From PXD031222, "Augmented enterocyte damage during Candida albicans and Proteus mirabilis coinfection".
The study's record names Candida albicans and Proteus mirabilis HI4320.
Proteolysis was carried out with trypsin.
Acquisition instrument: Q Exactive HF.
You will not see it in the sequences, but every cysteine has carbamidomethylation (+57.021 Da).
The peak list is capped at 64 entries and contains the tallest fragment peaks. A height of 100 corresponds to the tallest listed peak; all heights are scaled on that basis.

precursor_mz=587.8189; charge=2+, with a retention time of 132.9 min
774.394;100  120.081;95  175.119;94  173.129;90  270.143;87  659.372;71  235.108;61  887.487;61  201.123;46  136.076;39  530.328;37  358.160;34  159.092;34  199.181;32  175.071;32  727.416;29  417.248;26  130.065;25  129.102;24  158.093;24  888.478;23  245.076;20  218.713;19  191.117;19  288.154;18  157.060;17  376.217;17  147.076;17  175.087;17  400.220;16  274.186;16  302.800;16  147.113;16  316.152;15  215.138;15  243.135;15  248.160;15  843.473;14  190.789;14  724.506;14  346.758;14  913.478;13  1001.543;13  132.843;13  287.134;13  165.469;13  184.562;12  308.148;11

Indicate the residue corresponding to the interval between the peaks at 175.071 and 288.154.
It works out to 113.083, which fits leucine or isoleucine (L/I) (residue mass 113.084).

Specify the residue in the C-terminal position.
Arginine, written R.

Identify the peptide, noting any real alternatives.
  SSLLDEIIER 99%

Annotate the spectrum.
147.076 [a2+] | 157.060 [b2-H2O+] | 158.093 [y1-NH3+] | 173.129 [internal SL-CO] | 175.071 [b2+] | 175.119 [y1+] | 201.123 [internal SL] | 215.138 [internal EI-CO] | 243.135 [internal EI] | 245.076 [internal DE] | 270.143 [b3-H2O+] | 287.134 [y2-NH3+] | 288.154 [b3+] | 358.160 [internal LDE] | 400.220 [y3-NH3+] | 417.248 [y3+] | 530.328 [y4+] | 659.372 [y5+] | 774.394 [y6+] | 887.487 [y7+]

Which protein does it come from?
DUF6484 domain-containing protein (PMI0752, B4EVA5, Proteus mirabilis), residues 15 to 24.

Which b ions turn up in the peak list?
b2 and b3.

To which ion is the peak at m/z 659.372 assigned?
At m/z 659.372 the ion is y5+, which denotes the last 5 residues (EIIER), charge 1+.

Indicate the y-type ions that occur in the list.
y1, y3, y4, y5, y6 and y7.